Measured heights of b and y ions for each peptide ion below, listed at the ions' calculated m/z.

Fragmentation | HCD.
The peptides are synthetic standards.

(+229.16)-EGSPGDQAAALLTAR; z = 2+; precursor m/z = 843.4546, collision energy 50
175.119	66 y1
246.156	14 y2
347.204	8 y3
359.213	48 b1
416.234	35 b2
460.288	6 y4
503.266	100 b3
573.372	3 y5
644.409	4 y6
657.341	30 b5
715.446	3 y7
772.367	66 b6
786.483	2 y8
900.426	19 b7
914.542	8 y9
971.463	11 b8
1042.500	5 b9
1113.537	1 b10

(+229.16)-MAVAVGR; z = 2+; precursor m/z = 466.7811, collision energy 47
175.119	100 y1
232.140	14 y2
331.209	10 y3
361.211	23 b1
402.246	10 y4
432.248	67 b2
531.316	59 b3
572.352	12 y6
602.353	28 b4

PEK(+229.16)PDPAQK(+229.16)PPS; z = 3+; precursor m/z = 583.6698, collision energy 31
203.103	34 y2
227.103	6 b2
292.684	23 b3(2+)
300.155	78 y3
398.724	49 b5(2+)
447.250	9 b6(2+)
477.285	28 y7(2+)
482.769	38 b7(2+)
546.798	9 b8(2+)
583.324	29 y9(2+)
657.413	26 y4
725.427	100 b9(2+)
761.953	12 y10(2+)
785.472	15 y5
796.440	64 b5
856.509	7 y6
953.562	56 y7

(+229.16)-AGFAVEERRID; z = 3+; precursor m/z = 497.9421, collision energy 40
120.081	34 imm. F
134.045	7 y1
247.129	4 y2
280.169	36 y4(2+)
301.207	11 b1
344.690	67 y5(2+)
358.229	43 b2
403.230	12 y3
409.212	2 y6(2+)
458.746	3 y7(2+)
494.265	3 y8(2+)
505.297	100 b3
545.298	7 b8(2+)
559.331	4 y4
567.799	2 y9(2+)
576.334	99 b4
596.309	10 y10(2+)
623.349	3 b9(2+)
675.403	16 b5
688.374	2 y5
804.445	9 b6
817.416	1 y6
933.488	2 b7

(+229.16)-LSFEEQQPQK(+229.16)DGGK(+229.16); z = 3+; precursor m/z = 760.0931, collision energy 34
343.254	37 b1
376.276	9 y1
430.286	19 b2
433.297	7 y2
481.805	14 y5(2+)
490.319	73 y3
545.835	4 y6(2+)
577.355	16 b3
594.361	100 y7(2+)
605.346	29 y4
658.390	10 y8(2+)
706.397	31 b4
722.420	14 y9(2+)
786.941	15 y10(2+)
835.440	26 b5
837.467	12 b10(2+)
851.462	9 y11(2+)
894.980	29 b11(2+)
923.491	3 b12(2+)
924.996	8 y12(2+)
952.002	4 b13(2+)
962.604	5 y5
963.498	20 b6
968.512	23 y13(2+)
1091.557	21 b7
1187.715	17 y7

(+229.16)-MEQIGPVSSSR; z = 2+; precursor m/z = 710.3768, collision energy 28
175.119	41 y1
262.151	7 y2
349.183	8 y3
361.211	52 b1
436.215	15 y4
490.253	69 b2
618.312	56 b3
632.336	20 y6
689.358	100 y7
731.396	72 b4
788.417	44 b5
802.442	24 y8
930.500	35 y9
984.539	29 b7
1059.543	27 y10
1071.571	8 b8
1158.603	4 b9

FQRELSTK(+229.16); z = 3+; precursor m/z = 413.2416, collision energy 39
216.621	4 b3(2+)
239.165	3 y2(2+)
276.134	8 b2
281.143	8 b4(2+)
376.276	100 y1
432.235	20 b3
477.323	70 y2
481.795	24 y6(2+)
545.825	37 y7(2+)
561.278	37 b4
564.355	50 y3
674.362	8 b5
677.440	4 y4
761.394	3 b6
806.482	3 y5

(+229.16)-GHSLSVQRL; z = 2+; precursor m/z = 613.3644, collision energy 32
287.192	25 b1
312.687	7 b4(2+)
356.203	21 b5(2+)
405.737	7 b6(2+)
416.262	7 y3
424.251	32 b2
469.766	25 b7(2+)
470.272	21 y8(2+)
511.283	11 b3
547.817	100 b8(2+)
602.362	18 y5
624.367	25 b4
711.399	29 b5
715.446	14 y6
802.478	29 y7
810.467	25 b6
938.526	21 b7
939.537	29 y8

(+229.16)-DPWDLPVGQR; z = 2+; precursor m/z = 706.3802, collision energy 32
175.119	13 y1
303.178	1 y2
345.197	95 b1
360.199	3 y3
442.250	3 b2
534.285	4 y9(2+)
556.320	15 y5
628.329	4 b3
669.404	100 y6
743.356	84 b4
784.431	6 y7
856.440	22 b5
953.493	2 b6
970.510	3 y8
1052.561	6 b7
1067.563	76 y9
1109.583	2 b8
1237.641	3 b9